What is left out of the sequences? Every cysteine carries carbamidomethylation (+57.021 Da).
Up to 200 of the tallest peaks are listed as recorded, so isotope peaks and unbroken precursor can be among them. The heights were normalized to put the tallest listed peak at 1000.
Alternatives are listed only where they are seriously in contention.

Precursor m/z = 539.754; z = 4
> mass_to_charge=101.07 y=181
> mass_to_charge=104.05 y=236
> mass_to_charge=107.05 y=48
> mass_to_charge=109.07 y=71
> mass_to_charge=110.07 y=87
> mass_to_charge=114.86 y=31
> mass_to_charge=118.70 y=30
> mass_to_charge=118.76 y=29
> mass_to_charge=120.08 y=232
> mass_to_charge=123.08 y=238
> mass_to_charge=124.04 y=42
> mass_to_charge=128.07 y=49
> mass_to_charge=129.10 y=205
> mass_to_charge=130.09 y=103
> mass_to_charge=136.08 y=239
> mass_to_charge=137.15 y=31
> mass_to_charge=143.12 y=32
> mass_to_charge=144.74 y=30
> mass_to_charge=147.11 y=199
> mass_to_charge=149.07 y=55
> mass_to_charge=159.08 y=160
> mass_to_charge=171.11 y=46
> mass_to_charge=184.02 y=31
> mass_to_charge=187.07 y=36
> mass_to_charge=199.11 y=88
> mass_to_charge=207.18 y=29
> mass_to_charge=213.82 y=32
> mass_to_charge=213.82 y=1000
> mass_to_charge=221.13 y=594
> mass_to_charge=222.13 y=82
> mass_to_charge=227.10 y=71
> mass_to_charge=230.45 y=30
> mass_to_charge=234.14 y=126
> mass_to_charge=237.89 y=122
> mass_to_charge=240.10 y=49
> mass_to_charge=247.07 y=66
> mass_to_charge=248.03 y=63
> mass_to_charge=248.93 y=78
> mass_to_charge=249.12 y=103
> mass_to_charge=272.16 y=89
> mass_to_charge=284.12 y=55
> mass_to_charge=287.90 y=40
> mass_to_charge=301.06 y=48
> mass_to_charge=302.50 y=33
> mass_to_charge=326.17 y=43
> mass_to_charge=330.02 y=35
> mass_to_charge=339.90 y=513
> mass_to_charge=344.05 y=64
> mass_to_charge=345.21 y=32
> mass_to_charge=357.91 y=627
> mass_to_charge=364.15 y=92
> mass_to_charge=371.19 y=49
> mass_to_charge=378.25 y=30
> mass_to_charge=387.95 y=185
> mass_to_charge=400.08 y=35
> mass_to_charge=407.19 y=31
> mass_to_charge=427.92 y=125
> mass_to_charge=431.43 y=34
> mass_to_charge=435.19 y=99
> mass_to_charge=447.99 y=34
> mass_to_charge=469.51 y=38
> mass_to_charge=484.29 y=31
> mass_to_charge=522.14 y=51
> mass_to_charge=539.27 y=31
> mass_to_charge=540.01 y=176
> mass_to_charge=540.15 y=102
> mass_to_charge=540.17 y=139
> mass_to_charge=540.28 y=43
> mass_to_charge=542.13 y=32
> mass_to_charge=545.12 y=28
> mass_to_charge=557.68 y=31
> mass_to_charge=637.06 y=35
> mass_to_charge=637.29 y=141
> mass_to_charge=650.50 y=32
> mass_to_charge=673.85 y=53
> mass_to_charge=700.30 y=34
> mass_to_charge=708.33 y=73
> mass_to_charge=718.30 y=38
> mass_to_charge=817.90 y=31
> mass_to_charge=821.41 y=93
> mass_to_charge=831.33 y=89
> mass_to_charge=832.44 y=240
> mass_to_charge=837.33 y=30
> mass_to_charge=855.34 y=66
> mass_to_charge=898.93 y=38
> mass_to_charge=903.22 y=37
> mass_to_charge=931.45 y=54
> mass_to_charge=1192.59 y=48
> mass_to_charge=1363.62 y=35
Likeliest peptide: TFDAPEGM[Oxidation]VTMQPNHHISK
Reliability: likely, 75%
Also possible: TFDAPEGMVTM[Oxidation]QPNHHISK [long shot, 25%]
Same sequence; the site is what is uncertain.
Organism: Synechocystis sp. | Observed mass: 2154.987 Da
Assignments (first sequence): 101.07 imm. Q, 104.05 imm. M, 110.07 imm. H, 120.08 imm. F, 129.10 y1-H2O, 130.09 y1-NH3, 147.11 y1, 221.13 a2, 222.13 a2 iso1, 234.14 y2, 249.12 b2, 284.12 DAP internal, 364.15 b3, 407.19 a4, 435.19 b4, 484.29 y4, 700.30 b7-H2O, 718.30 b7, 832.44 y7, 1192.59 y10

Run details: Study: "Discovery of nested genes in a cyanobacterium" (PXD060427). Organism: Synechocystis sp. PCC 6803. Proteolysis: trypsin. Source instrument: Q Exactive HF. Peaks come from MaxQuant's processed lists, in which most multiply charged fragments are given as 1+.